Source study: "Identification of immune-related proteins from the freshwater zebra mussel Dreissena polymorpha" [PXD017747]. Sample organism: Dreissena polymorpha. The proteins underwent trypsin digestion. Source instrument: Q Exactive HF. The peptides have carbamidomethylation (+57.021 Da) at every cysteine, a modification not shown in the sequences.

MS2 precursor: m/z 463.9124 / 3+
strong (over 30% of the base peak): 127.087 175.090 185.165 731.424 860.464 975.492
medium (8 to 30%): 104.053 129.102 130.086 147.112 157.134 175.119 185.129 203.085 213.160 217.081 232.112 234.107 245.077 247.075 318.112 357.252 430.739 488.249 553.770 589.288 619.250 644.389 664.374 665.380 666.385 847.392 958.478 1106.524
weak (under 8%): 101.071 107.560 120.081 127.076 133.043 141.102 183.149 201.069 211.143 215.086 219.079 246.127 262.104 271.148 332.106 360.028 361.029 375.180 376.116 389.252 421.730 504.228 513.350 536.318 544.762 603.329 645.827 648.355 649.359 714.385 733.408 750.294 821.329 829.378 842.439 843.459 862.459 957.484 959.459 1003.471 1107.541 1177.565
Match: VLAMDESMRPIK
Reliability: 99%
Modified residues: none
Share of listed intensity explained: 70%
Neutral mass: 1388.715 Da
Identified fragments: 104.05 (imm(M)), 129.10 (y1-H2O), 130.09 (y1-NH3), 147.11 (y1), 157.13 (int(LA-CO)), 175.09 (int(AM-CO)), 183.15 (int(PI-CO)), 185.13 (int(LA)), 185.17 (a2), 201.07 (int(SM-H2O)), 203.09 (int(AM)), 211.14 (int(PI)), 213.16 (b2), 217.08 (int(ES)), 219.08 (int(SM)), 245.08 (int(DE)), 247.08 (int(MD)), 318.11 (int(AMD)), 332.11 (int(DES)), 357.25 (y3), 375.18 (int(SMR)), 376.12 (int(MDE)), 421.73 (y7-H2O++), 430.74 (y7++), 488.25 (y8++), 513.35 (y4), 544.76 (y9-H2O++), 553.77 (y9++), 589.29 (y10++), 644.39 (y5), 645.83 (y11++), 731.42 (y6), 860.46 (y7), 957.48 (y8-H2O), 975.49 (y8), 1106.52 (y9), 1177.57 (y10)